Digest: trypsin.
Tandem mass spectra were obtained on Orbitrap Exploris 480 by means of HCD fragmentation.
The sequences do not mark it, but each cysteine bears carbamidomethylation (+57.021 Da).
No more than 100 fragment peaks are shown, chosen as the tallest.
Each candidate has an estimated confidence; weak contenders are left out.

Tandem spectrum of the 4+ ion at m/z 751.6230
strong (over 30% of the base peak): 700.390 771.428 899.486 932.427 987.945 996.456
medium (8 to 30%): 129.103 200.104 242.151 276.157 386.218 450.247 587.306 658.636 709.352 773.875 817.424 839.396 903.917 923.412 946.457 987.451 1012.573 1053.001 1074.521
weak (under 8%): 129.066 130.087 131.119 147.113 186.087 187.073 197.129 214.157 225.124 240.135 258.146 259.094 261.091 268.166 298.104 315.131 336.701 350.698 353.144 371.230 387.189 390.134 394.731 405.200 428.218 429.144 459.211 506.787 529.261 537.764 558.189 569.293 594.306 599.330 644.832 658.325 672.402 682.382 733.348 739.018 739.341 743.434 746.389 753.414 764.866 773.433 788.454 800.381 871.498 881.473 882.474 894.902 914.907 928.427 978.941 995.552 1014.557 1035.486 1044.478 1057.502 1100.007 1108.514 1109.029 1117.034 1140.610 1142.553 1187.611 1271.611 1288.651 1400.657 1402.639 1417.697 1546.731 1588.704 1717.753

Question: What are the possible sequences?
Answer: KLETDIAQIQGEMEETIQEARNAEEK (secure)

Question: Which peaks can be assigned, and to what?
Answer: 129.10 y1-H2O, 130.09 y1-NH3, 147.11 y1, 186.09 internal-QG, 187.07 internal-GE, 200.10 internal-AQ, 214.16 internal-QI-CO, 242.15 internal-QI, 258.15 y2-H2O, 259.09 internal-EE, 261.09 internal-EM, 276.16 y2, 315.13 internal-QGE, 350.70 b6++, 371.23 b3, 386.22 b7++, 387.19 y3-H2O, 390.13 internal-EME, 405.20 y3, 428.22 internal-DIAQ, 450.25 b8++, 459.21 y4-NH3, 506.79 b9++, 537.76 y9++, 569.29 b5-H2O, 587.31 b5, 594.31 y10++, 599.33 b11++, 644.83 y11++, 682.38 b6-H2O, 700.39 b6, 709.35 y12++, 743.43 a7, 746.39 y6, 753.41 b7-H2O, 764.87 y13-H2O++, 771.43 b7, 773.88 y13++, 817.42 y7, 839.40 y14++, 881.47 b8-H2O, 894.90 y15-H2O++, 899.49 b8, 903.92 y15++, 932.43 y16++, 946.46 y8, 987.45 y17-H2O++, 987.95 y17-NH3++, 995.55 b9-NH3, 996.46 y17++, 1012.57 b9, 1044.48 y18-NH3++, 1053.00 y18++, 1057.50 y9-NH3, 1074.52 y9, 1108.51 y19-NH3++, 1117.03 y19++, 1187.61 y10, 1288.65 y11, 1417.70 y12, 1546.73 y13

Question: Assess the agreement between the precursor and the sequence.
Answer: The m/z should be 751.6198 in theory, so the error is +4.2 ppm.

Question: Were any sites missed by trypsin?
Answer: n = 2; after K1 and R21.

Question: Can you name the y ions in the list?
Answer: y1, y2, y3, y6, y7, y8, y9, y10, y11, y12, y13, y14, y15, y16, y17, y18 and y19.

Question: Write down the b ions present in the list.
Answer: b3, b5, b6, b7, b8, b9 and b11.